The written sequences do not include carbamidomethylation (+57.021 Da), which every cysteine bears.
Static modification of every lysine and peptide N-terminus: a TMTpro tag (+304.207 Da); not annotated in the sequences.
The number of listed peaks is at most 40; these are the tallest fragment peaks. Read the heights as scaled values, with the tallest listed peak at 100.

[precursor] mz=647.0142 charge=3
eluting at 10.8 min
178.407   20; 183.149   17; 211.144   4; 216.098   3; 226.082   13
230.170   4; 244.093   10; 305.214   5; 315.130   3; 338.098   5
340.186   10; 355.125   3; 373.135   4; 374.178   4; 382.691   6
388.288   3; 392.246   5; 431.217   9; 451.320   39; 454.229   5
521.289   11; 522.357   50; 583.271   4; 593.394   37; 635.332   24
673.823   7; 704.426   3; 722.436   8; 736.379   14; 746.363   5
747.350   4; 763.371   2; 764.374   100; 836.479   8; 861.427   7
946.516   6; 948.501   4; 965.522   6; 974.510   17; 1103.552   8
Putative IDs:
1. SENEPIENEAAK (confident, 99%)
Modified residues: only the fixed ones
Theoretical neutral mass: 1938.0191 Da
Error: +0.8 ppm
Taxon: Homo sapiens
Measured neutral mass: 1938.021 Da
Order taken from the database: none
Fragment annotation: 183.15 is internal-PI-CO, 211.14 is internal-PI, 216.10 is internal-EN-CO, 226.08 is internal-EN-H2O, 244.09 is internal-EN, 305.21 is intact tag, 315.13 is internal-NEA, 340.19 is internal-EPI, 355.13 is internal-ENE-H2O, 373.14 is internal-ENE, 392.25 is b1, 451.32 is y1, 454.23 is internal-NEPI, 521.29 is b2, 522.36 is y2, 583.27 is internal-PIENE, 593.39 is y3, 635.33 is b3, 704.43 is y4-H2O, 722.44 is y4, 736.38 is a4, 746.36 is b4-H2O, 747.35 is b4-NH3, 764.37 is b4, 836.48 is y5, 861.43 is b5, 946.52 is a6, 948.50 is y6-NH3, 965.52 is y6, 974.51 is b6, 1103.55 is b7

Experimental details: Organism(s): Homo sapiens. enzyme=trypsin. Fragmentation by HCD; spectra measured on Orbitrap Fusion Lumos.